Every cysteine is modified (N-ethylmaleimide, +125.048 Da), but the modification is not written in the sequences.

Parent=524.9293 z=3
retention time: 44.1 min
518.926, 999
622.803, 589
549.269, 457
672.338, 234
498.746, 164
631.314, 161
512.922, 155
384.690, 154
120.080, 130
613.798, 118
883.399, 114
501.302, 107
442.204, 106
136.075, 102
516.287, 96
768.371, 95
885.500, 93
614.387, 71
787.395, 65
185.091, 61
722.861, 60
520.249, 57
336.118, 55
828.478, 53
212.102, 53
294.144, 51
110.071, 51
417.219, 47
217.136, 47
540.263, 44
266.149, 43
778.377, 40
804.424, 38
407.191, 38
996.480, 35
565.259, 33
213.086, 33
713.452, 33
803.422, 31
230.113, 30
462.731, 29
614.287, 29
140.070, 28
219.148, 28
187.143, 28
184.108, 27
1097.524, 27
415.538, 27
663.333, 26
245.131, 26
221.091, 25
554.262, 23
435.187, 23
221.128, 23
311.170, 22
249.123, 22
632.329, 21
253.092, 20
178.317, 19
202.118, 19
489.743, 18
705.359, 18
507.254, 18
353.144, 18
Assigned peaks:
y3	417.219
y4	516.287
y5	631.314
y6	768.371
y6 2+	384.690
y7	883.399
y7 2+	442.204
y8	996.480
y8 2+	498.746
y9	1097.524
y9 2+	549.269
y10 2+	622.803
y10 3+	415.538
y11 2+	672.338
y12 2+	722.861
b2	230.113
y5-NH3	614.287
y8-H2O 2+	489.743
y9-H2O 2+	540.263
y10-H2O 2+	613.798
y11-H2O 2+	663.333
b2-H2O	212.102
b2-NH3	213.086
b3-H2O	311.170
b7-H2O	787.395
b8-H2O 2+	462.731
b9-H2O 2+	520.249
a2	202.118
p-H2O 3+	518.926
int. FT-CO	221.128
int. FT	249.123
int. DH	253.092
imm. H	110.071
imm. F	120.080
Best hit: QTVFTLDHDVQNR
Estimated confidence: firm
Other possibilities: -
Mods: none
Matched intensity: 75%
Bonds covered: 10 of 12
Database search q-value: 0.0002
Residues the ladder does not order: Q11-R13

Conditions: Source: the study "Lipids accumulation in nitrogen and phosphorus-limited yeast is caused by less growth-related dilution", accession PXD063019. Species listed for the study: Yarrowia lipolytica and Rhodotorula toruloides. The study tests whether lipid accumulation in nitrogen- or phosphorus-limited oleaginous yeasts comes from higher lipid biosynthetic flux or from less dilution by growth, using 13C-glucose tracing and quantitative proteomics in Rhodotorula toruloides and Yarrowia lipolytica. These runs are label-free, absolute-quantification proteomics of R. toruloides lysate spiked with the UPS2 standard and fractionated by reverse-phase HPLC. Conditions of this sample: strain: IFO0880; material: cells; method: label-free data-dependent acquisition, Orbitrap Fusion Lumos. Proteins were cut into peptides with trypsin. Fragmentation was done with HCD.